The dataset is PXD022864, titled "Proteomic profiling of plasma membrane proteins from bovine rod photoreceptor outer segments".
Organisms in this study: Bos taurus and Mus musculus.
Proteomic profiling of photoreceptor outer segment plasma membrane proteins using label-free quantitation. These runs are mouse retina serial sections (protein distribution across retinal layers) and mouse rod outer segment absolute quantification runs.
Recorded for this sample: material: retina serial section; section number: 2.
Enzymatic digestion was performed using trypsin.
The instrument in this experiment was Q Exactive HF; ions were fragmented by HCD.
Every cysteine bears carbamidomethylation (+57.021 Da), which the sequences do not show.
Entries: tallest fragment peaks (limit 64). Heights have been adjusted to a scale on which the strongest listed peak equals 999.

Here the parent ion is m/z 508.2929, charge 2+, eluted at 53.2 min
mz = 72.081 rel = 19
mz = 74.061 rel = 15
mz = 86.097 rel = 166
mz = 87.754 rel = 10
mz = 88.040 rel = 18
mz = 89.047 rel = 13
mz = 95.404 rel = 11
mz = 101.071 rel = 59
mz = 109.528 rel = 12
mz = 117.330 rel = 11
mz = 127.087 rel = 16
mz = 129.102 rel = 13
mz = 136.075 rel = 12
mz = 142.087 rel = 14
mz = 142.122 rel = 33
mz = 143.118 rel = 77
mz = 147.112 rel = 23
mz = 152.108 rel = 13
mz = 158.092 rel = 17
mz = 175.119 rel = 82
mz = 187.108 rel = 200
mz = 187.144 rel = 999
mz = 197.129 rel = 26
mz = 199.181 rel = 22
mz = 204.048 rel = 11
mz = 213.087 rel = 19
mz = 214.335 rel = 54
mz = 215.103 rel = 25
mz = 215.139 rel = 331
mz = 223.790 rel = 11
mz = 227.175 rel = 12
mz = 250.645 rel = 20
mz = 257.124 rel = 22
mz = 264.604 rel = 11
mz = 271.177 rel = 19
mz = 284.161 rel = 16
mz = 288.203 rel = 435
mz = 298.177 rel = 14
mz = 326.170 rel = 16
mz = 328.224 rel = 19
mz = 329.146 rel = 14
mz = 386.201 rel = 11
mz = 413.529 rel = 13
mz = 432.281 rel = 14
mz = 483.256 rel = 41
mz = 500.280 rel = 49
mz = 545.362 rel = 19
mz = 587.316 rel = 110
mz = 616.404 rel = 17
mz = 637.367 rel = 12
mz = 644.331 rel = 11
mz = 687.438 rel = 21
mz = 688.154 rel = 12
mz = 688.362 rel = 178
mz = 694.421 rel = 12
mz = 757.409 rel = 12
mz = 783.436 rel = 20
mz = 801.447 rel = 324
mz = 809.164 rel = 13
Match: TILTSPDLR (confident)
Mods: none
Molecular formula: C44H78N12O15
Precursor error: +0.3 ppm
Cleavages seen: 6 of 8
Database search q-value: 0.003
Termini: one end was not made by the enzyme
Fragment assignments: {"74.061": "a1", "86.097": "imm(L/I)", "88.040": "imm(D)", "158.092": "y1-17", "175.119": "y1", "187.144": "a2", "197.129": "b2-18", "199.181": "internal IL-28", "213.087": "internal PD", "215.139": "b2", "227.175": "internal IL", "250.645": "y4(2+)", "271.177": "y2-17", "288.203": "y2", "326.170": "internal PDL", "328.224": "b3", "386.201": "y3-17", "483.256": "y4-17", "500.280": "y4", "587.316": "y5", "688.362": "y6", "783.436": "y7-18", "801.447": "y7"}